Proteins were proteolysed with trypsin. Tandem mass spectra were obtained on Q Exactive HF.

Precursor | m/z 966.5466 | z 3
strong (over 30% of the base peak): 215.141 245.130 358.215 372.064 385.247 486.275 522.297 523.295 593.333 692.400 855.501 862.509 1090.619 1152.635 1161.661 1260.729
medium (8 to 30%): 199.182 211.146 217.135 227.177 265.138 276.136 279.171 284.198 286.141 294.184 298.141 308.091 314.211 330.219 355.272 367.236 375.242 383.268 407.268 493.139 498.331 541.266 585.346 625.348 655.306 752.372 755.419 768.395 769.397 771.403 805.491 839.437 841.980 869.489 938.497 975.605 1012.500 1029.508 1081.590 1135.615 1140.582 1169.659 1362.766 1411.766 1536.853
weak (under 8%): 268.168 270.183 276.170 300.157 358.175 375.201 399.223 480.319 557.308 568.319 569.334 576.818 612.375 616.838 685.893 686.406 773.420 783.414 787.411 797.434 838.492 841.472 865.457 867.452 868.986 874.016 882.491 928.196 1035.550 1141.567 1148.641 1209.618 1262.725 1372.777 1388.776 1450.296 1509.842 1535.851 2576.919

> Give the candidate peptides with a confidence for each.
1. TIVAINKDPEAPIFQVADLGLVADLFK 0.99

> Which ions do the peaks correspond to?
ion	m/z
int PI	211.146
b2	215.141
int GLV	270.183
int FQ	276.136
int IVA	284.198
int VAD	286.141
y2	294.184
int PEA	298.141
int ADL	300.157
b3	314.211
int NKD	358.175
int PIF	358.215
b4-H2O	367.236
int LGLV	383.268
b4	385.247
y3	407.268
b5-H2O	480.319
int PIFQ	486.275
b5	498.331
y4	522.297
b11++	576.818
int PIFQV	585.346
y5	593.333
b6	612.375
b12-NH3++	616.838
b12++	625.348
y13-H2O++	685.893
y6	692.400
b14++	755.419
y7	805.491
b8	855.501
y8	862.509
b16++	868.986
y9	975.605
b10	1081.590
y10	1090.619
b11-NH3	1135.615
b11	1152.635
y11	1161.661
y12	1260.729
b13	1362.766
y13	1388.776
b14	1509.842
y14	1535.851
y14 isotope	1536.853

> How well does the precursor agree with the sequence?
With a calculated m/z of 966.5389, the error comes to +7.9 ppm.

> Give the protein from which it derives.
Electron transfer flavoprotein, alpha subunit, putative (IscW_ISCW014575, B7QIG3, Ixodes scapularis), residues 300 to 326.